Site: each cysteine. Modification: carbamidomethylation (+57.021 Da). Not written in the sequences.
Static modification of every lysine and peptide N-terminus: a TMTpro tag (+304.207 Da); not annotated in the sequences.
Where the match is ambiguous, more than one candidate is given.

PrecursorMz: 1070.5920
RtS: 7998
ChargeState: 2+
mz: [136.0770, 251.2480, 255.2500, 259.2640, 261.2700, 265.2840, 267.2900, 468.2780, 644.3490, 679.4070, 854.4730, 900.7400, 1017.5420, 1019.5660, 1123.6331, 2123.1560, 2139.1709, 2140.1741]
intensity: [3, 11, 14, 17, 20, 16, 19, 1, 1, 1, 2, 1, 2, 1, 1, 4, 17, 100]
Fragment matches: 136.0770 [imm Y], 468.2780 [b1], 679.4070 [y3], 854.4730 [b4], 1017.5420 [b5], 1123.6331 [y7], 2140.1741 [precursor]
Peptide call: YICIYPAYLNNK
P(correct): 0.90
Chemical formula: C88[13C]14H156N18[15N]4O25S
Calculated mass: 2139.1684 Da
Mass error: +0.5 ppm
Matched intensity: 48%
Order not fixed by the main ion series: I2-I4, P6-L9, N10-K12

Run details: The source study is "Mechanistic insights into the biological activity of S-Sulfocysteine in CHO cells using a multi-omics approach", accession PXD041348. This one is from Cricetulus griseus. Recorded for this sample: run type: fraction series; strain: CHO-K1 GS; material: cells; extract: tryptic peptides, high pH reversed-phase fraction; fraction: fraction 4. The peptides result from digestion with trypsin. Instrument of acquisition: timsTOF Pro.